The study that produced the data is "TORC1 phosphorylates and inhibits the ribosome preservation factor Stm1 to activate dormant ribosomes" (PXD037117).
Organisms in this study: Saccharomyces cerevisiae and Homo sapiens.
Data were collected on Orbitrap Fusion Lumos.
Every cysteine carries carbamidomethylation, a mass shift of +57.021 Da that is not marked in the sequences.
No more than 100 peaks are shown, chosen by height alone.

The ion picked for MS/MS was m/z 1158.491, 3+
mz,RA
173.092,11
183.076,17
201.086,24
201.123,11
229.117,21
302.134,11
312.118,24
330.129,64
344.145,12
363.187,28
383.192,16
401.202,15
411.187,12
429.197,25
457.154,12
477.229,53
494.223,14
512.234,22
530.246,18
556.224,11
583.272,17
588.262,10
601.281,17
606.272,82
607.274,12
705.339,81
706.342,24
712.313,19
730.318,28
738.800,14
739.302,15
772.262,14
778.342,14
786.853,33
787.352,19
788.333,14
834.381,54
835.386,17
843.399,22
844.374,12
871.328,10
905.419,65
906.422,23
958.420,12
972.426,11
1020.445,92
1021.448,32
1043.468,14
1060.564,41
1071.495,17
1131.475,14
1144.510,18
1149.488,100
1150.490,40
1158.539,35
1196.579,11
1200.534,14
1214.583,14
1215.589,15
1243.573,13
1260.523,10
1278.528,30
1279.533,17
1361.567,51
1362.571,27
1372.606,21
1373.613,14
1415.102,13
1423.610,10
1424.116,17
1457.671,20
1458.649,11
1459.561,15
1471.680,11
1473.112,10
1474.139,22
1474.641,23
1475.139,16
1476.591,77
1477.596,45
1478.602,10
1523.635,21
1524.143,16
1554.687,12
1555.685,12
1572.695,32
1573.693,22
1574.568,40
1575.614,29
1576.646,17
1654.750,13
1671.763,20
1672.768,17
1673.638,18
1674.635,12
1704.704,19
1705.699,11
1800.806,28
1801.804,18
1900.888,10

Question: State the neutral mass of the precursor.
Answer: It comes to 3472.451 Da, via (m/z − 1.00728) × 3.

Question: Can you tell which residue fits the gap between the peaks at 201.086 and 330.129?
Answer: A residue mass of 129.043, that of glutamate (E), matches the observed gap of 129.043.

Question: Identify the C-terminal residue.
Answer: Lysine [K].

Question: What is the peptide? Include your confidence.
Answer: EAEVTAELNKENEDVEVDT(ph)EEDAEVENSEK
Est. probability: 99%
Alternative assignments: -

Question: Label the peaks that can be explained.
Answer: a2 173.092, b2-H2O 183.076, b2 201.086, int VT 201.123, int EV 229.117, a3 302.134, b3-H2O 312.118, b3 330.129, int EDV 344.145, y3 363.187, a4 401.202, b4-H2O 411.187, b4 429.197, y4 477.229, b5-H2O 512.234, b5 530.246, b6-H2O 583.272, y5-H2O 588.262, b6 601.281, y5 606.272, y5 iso1 607.274, y6 705.339, y6 iso1 706.342, b7-H2O 712.313, b7 730.318, y13-H3PO4(2+) 738.800, y13-H3PO4(2+) iso1 739.302, b14-NH3(2+) 778.342, b14(2+) 786.853, b14(2+) iso1 787.352, y14-H3PO4(2+) 788.333, y7 834.381, y7 iso1 835.386, b8 843.399, y8 905.419, y8 iso1 906.422, y9 1020.445, y9 iso1 1021.448, y10-H2O 1131.475, y10 1149.488, y10 iso1 1150.490, b11-H2O 1196.579, b11 1214.583, b11 iso1 1215.589, y11-H2O 1260.523, y11 1278.528, y11 iso1 1279.533, y12-H3PO4 1361.567, y12-H3PO4 iso1 1362.571, y25-H3PO4(2+) 1423.610, y25-H3PO4(2+) iso1 1424.116, b13 1457.671, y26-H3PO4(2+) 1474.139, y26-H3PO4(2+) iso1 1474.641, y26-H3PO4(2+) iso2 1475.139, y13-H3PO4 1476.591, y13-H3PO4 iso1 1477.596, y13-H3PO4 iso2 1478.602, b14-H2O 1554.687, b14-H2O iso1 1555.685, b14 1572.695, b14 iso1 1573.693, y13 1574.568, b15-NH3 1654.750, b15 1671.763, b15 iso1 1672.768, y14 1673.638, y14 iso1 1674.635, y15-H3PO4 1704.704, y15-H3PO4 iso1 1705.699, b16 1800.806, b16 iso1 1801.804